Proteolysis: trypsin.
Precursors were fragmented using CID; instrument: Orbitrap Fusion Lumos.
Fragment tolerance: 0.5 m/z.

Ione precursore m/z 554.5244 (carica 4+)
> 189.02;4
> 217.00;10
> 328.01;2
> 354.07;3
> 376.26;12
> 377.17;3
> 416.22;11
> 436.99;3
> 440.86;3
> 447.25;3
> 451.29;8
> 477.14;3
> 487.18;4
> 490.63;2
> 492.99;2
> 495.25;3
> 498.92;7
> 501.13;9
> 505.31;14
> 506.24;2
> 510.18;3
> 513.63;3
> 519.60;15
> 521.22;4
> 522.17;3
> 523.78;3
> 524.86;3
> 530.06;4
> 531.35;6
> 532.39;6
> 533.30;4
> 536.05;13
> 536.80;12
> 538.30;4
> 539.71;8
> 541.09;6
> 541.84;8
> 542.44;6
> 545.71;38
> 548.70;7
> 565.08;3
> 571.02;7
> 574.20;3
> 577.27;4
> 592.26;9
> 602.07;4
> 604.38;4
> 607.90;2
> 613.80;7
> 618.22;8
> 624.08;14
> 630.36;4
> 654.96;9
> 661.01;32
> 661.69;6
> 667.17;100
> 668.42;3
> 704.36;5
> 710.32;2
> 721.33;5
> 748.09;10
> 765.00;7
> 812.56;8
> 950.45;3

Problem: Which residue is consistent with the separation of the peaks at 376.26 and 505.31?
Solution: Here the gap is 129.05, a match for glutamate (E) with its residue mass of 129.04.

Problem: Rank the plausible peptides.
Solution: {"SEESSHYSTEK[+229.1629]ESEK[+229.1629]": "99%"}

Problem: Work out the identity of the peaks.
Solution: 217.00 is b2, 376.26 is y1, 377.17 is y1 iso1, 505.31 is y2, 506.24 is y2 iso1, 592.26 is y3, 618.22 is y12-18^3, 624.08 is y12^3, 654.96 is y7^2, 661.01 is y13-18^3, 667.17 is y13^3, 721.33 is y4, 748.09 is b11^2